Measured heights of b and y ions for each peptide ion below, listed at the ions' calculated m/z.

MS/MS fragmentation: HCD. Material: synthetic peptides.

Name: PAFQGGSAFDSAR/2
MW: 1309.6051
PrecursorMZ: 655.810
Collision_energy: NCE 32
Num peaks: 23
169.097 886 b2
175.119 158 y1
246.156 26 y2
316.166 383 b3
333.188 398 y3
444.224 165 b4
448.215 78 y4
498.231 46 y10++
501.246 26 b5
558.267 11 b6
571.765 78 y11++
595.283 117 y5
607.283 15 y12++
645.299 13 b7
666.321 112 y6
716.336 16 b8
753.353 96 y7
810.374 204 y8
867.396 999 y9
978.432 196 b10
995.454 363 y10
1142.522 322 y11
1213.560 173 y12

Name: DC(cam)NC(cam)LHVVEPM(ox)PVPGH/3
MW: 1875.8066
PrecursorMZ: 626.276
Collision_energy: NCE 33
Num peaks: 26
156.077 595 y1
213.098 86 y2
253.640 38 y5++
276.065 98 b2
310.151 999 y3
327.157 25 y6++
375.684 241 y7++
390.108 16 b3
400.644 54 b6++
409.219 29 y4
450.179 40 b7++
499.713 10 b8++
506.272 186 y5
550.138 23 b4
564.234 17 b9++
607.803 5 y11++
612.760 16 b10++
653.308 12 y6
663.223 11 b5
750.360 35 y7
800.281 84 b6
861.376 7 b15++
899.350 65 b7
978.471 7 y9
998.418 41 b8
1127.461 63 b9

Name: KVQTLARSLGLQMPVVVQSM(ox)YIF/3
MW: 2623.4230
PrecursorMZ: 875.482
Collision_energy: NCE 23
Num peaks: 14
166.086 196 y1
279.170 259 y2
584.364 75 b11++
648.393 149 b12++
713.914 476 b13++
804.360 86 y6
811.974 360 b15++
861.508 999 b16++
903.428 72 y7
911.043 711 b17++
975.072 641 b18++
1018.588 180 b19++
1092.106 489 b20++
1173.637 586 b21++

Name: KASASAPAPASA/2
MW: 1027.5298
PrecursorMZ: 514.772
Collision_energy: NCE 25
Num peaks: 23
177.087 668 y2
200.139 11 b2
248.124 19 y3
287.171 10 b3
307.169 33 b7++
342.687 61 b8++
345.177 919 y4
358.208 29 b4
391.214 456 b9++
416.214 21 y5
426.732 297 b10++
445.241 40 b5
470.248 228 b11++
513.267 111 y6
516.278 163 b6
584.304 25 y7
613.330 21 b7
671.336 7 y8
684.367 999 b8
742.373 1 y9
781.420 7 b9
852.457 378 b10
939.489 12 b11

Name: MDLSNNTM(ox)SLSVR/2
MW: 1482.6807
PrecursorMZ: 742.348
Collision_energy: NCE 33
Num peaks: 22
175.119 250 y1
247.075 999 b2
274.187 126 y2
360.159 239 b3
361.219 484 y3
405.213 11 y7++
447.191 63 b4
462.234 15 y8++
474.303 142 y4
561.234 17 b5
561.336 349 y5
562.772 24 y10++
619.314 28 y11++
675.277 16 b6
708.371 242 y6
809.419 303 y7
923.461 267 y8
1037.504 316 y9
1123.476 12 b10
1124.536 464 y10
1237.620 61 y11
1352.647 35 y12

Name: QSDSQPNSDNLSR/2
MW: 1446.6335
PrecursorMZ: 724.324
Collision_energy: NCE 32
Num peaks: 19
175.119 29 y1
216.098 87 b2
262.151 46 y2
331.125 44 b3
375.235 18 y3
418.157 55 b4
451.720 65 y8++
489.278 97 y4
515.749 2 y9++
546.215 30 b5
604.305 33 y5
643.268 3 b6
691.337 61 y6
805.380 57 y7
902.433 999 y8
1030.491 43 y9
1117.523 70 y10
1232.550 62 y11
1319.582 24 y12